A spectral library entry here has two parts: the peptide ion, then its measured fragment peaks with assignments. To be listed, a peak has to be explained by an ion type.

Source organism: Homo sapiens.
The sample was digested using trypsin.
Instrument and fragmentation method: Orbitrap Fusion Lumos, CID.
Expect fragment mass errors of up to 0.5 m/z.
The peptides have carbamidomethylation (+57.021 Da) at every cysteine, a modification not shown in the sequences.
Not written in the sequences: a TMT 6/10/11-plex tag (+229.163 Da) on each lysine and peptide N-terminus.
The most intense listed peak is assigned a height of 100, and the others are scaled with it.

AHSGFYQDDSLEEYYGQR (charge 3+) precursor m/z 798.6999
add_peak(360.25, 24) [y3]
add_peak(446.91, 14) [b6^2]
add_peak(511.04, 40) [b7^2]
add_peak(523.34, 38) [y4]
add_peak(568.61, 52) [b8^2]
add_peak(626.14, 81) [b9^2]
add_peak(669.67, 87) [b10^2]
add_peak(686.39, 45) [y5]
add_peak(687.42, 20) [y5 isotope]
add_peak(729.47, 22) [b5]
add_peak(790.31, 17) [b12^2]
add_peak(815.47, 50) [y6]
add_peak(816.48, 32) [y6 isotope]
add_peak(855.31, 100) [b13^2]
add_peak(892.51, 17) [b6]
add_peak(927.70, 14) [b14-18^2]
add_peak(936.43, 15) [b14^2]
add_peak(944.49, 69) [y7]
add_peak(945.45, 53) [y7 isotope]
add_peak(1057.55, 20) [y8]
add_peak(1144.59, 18) [y9]
add_peak(1374.61, 15) [y11]
Probability: 0.99